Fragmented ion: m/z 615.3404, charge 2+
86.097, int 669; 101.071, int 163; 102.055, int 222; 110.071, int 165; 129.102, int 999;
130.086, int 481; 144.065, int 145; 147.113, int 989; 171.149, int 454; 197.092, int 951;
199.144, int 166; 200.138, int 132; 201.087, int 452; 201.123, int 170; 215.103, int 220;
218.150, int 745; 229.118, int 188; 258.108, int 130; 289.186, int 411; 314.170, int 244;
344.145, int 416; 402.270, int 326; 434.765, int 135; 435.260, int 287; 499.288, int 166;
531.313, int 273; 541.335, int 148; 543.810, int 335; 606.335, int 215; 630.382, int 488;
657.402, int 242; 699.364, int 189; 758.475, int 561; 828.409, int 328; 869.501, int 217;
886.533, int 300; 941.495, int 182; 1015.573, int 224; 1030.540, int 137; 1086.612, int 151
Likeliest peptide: (+42.01)-TAEQKVELAAK
Estimated confidence: almost certain
Modified residues: acetylation on the N-terminus | Chemical formula: C53H92N14O19 | Precursor mass error: -0.1 ppm | Bonds covered: 10 of 10 | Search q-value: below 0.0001 | From protein: Nascent polypeptide-associated complex subunit alpha-like protein 3 (At5g13850, Q6ICZ8)
Ions assigned:
- immonium L/I, 86.10
- immonium Q, 101.07
- immonium E, 102.06
- y1-H2O+, 129.10
- y1-NH3+, 130.09
- b1+, 144.07
- y1+, 147.11
- b2-H2O+, 197.09
- y2-H2O+, 200.14
- int(AE), 201.09
- y2-NH3+, 201.12
- b2+, 215.10
- y2+, 218.15
- int(VE), 229.12
- int(EQ), 258.11
- y3+, 289.19
- int(ELA), 314.17
- b3+, 344.15
- y4+, 402.27
- y8-H2O++, 434.77
- y8-NH3++, 435.26
- y9-H2O++, 499.29
- y5+, 531.31
- y10++, 543.81
- prec-H2O++, 606.34
- y6+, 630.38
- b6+, 699.36
- y7+, 758.48
- b7+, 828.41
- y8-NH3+, 869.50
- y8+, 886.53
- b8+, 941.50
- y9+, 1015.57
- y10+, 1086.61

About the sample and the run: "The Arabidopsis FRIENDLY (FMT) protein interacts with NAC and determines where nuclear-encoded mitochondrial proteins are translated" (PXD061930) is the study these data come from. Organism of origin: Arabidopsis thaliana. Recorded for this sample: material: seedlings; time: 8 days growth, 6 h biotin labelling; medium: liquid medium; extract: streptavidin-purified biotinylated proteins, on-bead trypsin digest. The proteins had been digested by trypsin. Note that the instrument was Q Exactive Plus.